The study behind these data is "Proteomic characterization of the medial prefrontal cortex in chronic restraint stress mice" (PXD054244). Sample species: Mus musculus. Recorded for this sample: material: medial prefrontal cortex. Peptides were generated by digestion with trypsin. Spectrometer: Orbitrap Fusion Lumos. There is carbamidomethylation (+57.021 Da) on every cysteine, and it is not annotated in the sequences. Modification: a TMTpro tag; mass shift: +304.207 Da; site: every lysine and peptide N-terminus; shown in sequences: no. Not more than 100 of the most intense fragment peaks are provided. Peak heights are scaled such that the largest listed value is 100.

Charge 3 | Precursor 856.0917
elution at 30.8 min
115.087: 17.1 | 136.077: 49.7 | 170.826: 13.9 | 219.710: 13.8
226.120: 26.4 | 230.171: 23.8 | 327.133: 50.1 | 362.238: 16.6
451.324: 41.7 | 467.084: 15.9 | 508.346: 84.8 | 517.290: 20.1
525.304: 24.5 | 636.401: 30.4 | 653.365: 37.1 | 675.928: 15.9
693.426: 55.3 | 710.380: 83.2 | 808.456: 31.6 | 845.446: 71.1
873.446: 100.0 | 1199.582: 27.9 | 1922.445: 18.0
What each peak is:
y1 +K	451.324
y2 +G	508.346
y4 +GA	636.401
y5 +G	693.426
y6 +D	808.456
y8++ +PQ	517.290
b1 +G	362.238
b2 +Y	525.304
b3 +Q	653.365
b4 +G	710.380
b5 +Y	873.446
b9	1199.582
int PQ	226.120
int PGGD	327.133
imm Y	136.077
Likeliest peptide: GYQGYPGGDYGGGPQDGGAGK
Match probability: 0.99
PTMs: only the fixed ones
Elemental formula: C100[13C]14H166N26[15N]4O37
Bonds covered: 12 of 20
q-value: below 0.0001
Observed mass: 2565.253 Da